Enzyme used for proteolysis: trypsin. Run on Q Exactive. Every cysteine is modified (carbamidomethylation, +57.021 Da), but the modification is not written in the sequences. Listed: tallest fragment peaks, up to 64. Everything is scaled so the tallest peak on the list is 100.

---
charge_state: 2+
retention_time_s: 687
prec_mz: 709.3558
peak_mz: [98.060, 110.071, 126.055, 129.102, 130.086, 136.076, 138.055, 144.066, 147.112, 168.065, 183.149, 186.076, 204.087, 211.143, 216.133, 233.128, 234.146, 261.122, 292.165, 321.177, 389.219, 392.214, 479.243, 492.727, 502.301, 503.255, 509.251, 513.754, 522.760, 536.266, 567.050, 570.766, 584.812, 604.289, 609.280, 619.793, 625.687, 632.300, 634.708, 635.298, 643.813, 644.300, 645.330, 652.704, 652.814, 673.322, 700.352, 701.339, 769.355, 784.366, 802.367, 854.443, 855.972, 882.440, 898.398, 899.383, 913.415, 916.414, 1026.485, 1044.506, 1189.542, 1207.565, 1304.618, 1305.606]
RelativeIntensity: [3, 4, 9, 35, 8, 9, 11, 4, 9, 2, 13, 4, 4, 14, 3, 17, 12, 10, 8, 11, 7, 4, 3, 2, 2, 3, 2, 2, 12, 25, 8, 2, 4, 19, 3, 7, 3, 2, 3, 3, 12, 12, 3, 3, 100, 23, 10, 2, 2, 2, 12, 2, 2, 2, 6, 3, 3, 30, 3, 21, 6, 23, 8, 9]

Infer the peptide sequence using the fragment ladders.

With m/z 709.3558 and charge 2+, the precursor has a neutral mass of 1416.697 Da.

y series, C-terminal residue first, counted from water plus a proton (19.018):
y1 147.112: +128.094 = K
y2 234.146: +87.034 = S
y3 321.177: +87.031 = S
y4 392.214: +71.037 = A
y5 479.243: +87.029 = S
y6 536.266: +57.023 = G
y7 673.322: +137.056 = H
y8 802.367: +129.045 = E
y9 916.414: +114.047 = N
y10 1044.506: +128.092 = K
y11 1207.565: +163.059 = Y
y12 1304.618: +97.053 = P
What remains between the final y ion and the whole peptide (MH+)? 113.09 = L/I

The b series is read from the N-terminus and starts from a proton (1.007):
b2 211.143: +210.136 = a gap consistent with L/I + P
b4 502.301: +291.158 = a gap consistent with K + Y
b? 882.440: +380.139 = a gap that this step does not resolve
b? 1026.485: +144.045 = a gap consistent with G + S

The assignment is IPYKNEHGSASSK, and calculation gives its mass as 1416.700 Da. The mass differences alone cannot distinguish L from I.

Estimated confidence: 99%
Fragment matches:
147.11  y_1+
234.15  y_2+
321.18  y_3+
392.21  y_4+
479.24  y_5+
536.27  y_6+
673.32  y_7+
802.37  y_8+
916.41  y_9+
1044.51  y_10+
522.76  y_10++
1207.57  y_11+
604.29  y_11++
1304.62  y_12+
652.81  y_12++
211.14  b_2+
502.30  b_4+
882.44  b_7+
1026.49  b_9+
513.75  b_9++
129.10  y_1-H2O+
130.09  y_1-NH3+
216.13  y_2-H2O+
784.37  y_8-H2O+
898.40  y_9-H2O+
899.38  y_9-NH3+
1189.54  y_11-H2O+
643.81  y_12-H2O++
644.30  y_12-NH3++
183.15  a_2+
700.35  p-H2O++
233.13  internal PY-CO
261.12  internal PY
292.17  internal YK
389.22  internal PYK
632.30  internal PYKNE
110.07  imm. H
136.08  imm. Y